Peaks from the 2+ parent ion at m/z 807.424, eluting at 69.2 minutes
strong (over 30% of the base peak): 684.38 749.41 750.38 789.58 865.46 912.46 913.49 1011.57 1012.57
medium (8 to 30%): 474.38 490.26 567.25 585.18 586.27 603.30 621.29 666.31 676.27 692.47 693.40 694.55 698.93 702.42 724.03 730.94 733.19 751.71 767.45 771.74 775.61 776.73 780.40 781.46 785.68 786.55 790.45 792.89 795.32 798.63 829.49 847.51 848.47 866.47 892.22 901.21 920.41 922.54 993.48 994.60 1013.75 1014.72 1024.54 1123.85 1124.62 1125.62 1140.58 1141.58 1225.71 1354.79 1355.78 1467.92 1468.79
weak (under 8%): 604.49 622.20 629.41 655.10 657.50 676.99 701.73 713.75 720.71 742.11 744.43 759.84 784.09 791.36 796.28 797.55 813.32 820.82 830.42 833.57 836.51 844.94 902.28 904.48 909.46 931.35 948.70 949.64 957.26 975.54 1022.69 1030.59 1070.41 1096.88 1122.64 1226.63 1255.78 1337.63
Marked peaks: 474.38 -> y4, 621.29 -> y5 +F, 692.47 -> y6 +A, 749.41 -> y7 +G, 912.46 -> y8 +Y, 1011.57 -> y9 +V, 1124.62 -> y10 +I, 1225.71 -> y11 +T, 1354.79 -> y12 +E, 490.26 -> b5, 603.30 -> b6 +I, 702.42 -> b7 +V, 865.46 -> b8 +Y, 922.54 -> b9 +G, 993.48 -> b10 +A, 1140.58 -> b11 +F, 684.38 -> b7-18, 847.51 -> b8-18, 904.48 -> b9-18, 975.54 -> b10-18, 1122.64 -> b11-18, 798.63 -> prec-18^2, 604.49 -> b6 M+1, 622.20 -> y5 M+1, 693.40 -> y6 M+1, 750.38 -> y7 M+1, 866.47 -> b8 M+1, 913.49 -> y8 M+1, 1012.57 -> y9 M+1, 1125.62 -> y10 M+1, 1141.58 -> b11 M+1, 1226.63 -> y11 M+1, 1355.78 -> y12 M+1
Ranking:
1) STAETIVYGAFDVIK 99%
Modified residues: none; Elemental formula: C74H116N16O24; Calculated monoisotopic mass: 1612.8348 Da; Backbone bonds with an ion: 9 of 14; Order not shown by the fragments: S1-A3, D12-K15

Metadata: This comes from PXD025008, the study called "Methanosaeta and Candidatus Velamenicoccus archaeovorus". The sample: run type: fraction series; organism: Methanosaeta and Candidatus Velamenicoccus archaeovorus (enrichment culture); material: cells; medium: methanogenic medium with limonene as carbon source; extract: 10 000 S pellet (10kS cells); fraction: gel slice 01. Proteins were proteolysed with trypsin. Acquisition details: instrument LTQ Orbitrap Velos, fragmentation CID. Fragments were measured at unit resolution, so match them within 0.5 m/z.